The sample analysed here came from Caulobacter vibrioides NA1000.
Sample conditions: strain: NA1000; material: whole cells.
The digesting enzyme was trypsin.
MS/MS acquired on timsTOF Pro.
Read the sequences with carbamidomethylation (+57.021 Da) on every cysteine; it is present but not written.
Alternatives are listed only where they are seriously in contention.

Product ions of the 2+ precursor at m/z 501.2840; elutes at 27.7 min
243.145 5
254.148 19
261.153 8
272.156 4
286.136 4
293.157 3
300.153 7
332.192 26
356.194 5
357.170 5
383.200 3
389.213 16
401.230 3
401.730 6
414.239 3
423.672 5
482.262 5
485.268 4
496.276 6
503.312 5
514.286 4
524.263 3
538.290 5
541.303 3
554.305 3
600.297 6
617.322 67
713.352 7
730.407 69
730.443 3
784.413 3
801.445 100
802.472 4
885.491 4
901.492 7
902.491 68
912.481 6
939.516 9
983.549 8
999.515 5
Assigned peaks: 261.153 (y(2)), 332.192 (y(3)), 389.213 (y(4)), 617.322 (y(6)), 730.407 (y(7)), 801.445 (y(8)), 401.230 (y(8)^2), 902.491 (y(9)), 272.156 (b(3)), 243.145 (y(2)-18), 485.268 (y(5)-17), 600.297 (y(6)-17), 784.413 (y(8)-17), 254.148 (b(3)-18), 482.262 (b(5)-18), 300.153 (int(ALD)), 356.194 (int(LGAN))
Peptide: VTALDLGANK (near certain)
Mods: none
Theoretical neutral mass: 1000.5553 Da
Bonds covered: 7 of 9
Protein match: Xaa-pro dipeptidyl-peptidase (CCNA_02237, A0A0H3CBJ5)
Residues the ladder does not order: D5-L6, N9-K10